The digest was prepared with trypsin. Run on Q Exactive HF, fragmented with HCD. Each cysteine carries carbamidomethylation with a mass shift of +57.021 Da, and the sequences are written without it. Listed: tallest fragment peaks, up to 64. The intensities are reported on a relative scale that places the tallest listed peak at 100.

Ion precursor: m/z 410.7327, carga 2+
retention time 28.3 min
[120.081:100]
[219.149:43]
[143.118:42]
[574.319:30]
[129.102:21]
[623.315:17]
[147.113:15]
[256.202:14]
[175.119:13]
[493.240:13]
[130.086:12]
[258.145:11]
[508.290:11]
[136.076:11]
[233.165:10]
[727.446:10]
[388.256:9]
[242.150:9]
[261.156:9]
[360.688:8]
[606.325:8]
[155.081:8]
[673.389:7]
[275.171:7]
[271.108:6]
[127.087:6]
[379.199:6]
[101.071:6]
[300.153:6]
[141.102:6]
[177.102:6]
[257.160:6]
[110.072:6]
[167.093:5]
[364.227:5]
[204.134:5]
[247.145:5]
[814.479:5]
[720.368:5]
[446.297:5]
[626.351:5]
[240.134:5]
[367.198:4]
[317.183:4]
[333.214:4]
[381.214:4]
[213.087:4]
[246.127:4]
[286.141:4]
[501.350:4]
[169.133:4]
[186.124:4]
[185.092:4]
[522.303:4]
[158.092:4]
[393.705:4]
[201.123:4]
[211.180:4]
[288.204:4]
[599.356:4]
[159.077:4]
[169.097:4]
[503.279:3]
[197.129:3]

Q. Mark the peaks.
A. 147.113 [y1]; 275.171 [y2]; 388.256 [y3]; 503.279 [y4]; 574.319 [y5]; 673.389 [y6]; 247.145 [b2]; 129.102 [y1-H2O]; 130.086 [y1-NH3]; 257.160 [y2-H2O]; 258.145 [y2-NH3]; 219.149 [a2]; 286.141 [int(VAD)]; 300.153 [int(ADL)]; 101.071 [imm Q]; 120.081 [imm F]

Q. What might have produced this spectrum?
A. FVADLQK [99%]

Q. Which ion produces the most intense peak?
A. m/z 120.081 is identified as imm F, representing the immonium ion of phenylalanine.

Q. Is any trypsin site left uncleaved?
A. None present.

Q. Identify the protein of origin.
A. Phosphomannomutase (PMM2, A0A9L0S2J6), residues 157 to 163.